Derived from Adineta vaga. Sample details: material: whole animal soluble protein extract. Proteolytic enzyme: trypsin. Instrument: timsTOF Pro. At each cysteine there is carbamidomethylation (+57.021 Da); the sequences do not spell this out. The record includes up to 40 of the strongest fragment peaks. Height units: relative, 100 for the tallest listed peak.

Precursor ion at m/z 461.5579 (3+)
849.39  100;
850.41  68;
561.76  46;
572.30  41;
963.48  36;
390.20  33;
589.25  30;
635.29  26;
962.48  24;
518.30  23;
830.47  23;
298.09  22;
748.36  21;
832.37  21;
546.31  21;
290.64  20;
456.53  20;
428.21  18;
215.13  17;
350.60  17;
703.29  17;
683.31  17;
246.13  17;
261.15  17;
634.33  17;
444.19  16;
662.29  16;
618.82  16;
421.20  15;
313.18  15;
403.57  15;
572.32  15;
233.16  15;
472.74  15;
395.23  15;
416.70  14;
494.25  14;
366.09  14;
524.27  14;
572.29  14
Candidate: IFCITDDKENK, possible, 50%; LFCITDDKENK, possible, 50%
Ions assigned for the first candidate: a2 at 233.16 | b2 at 261.15 | y3 at 390.20 | b3 at 421.20 | y8-18^2 at 472.74 | y4 at 518.30 | b9^2 at 561.76 | y10^2 at 635.29 | y6 at 748.36 | y7-17 at 832.37 | y7 at 849.39 | y8 at 962.48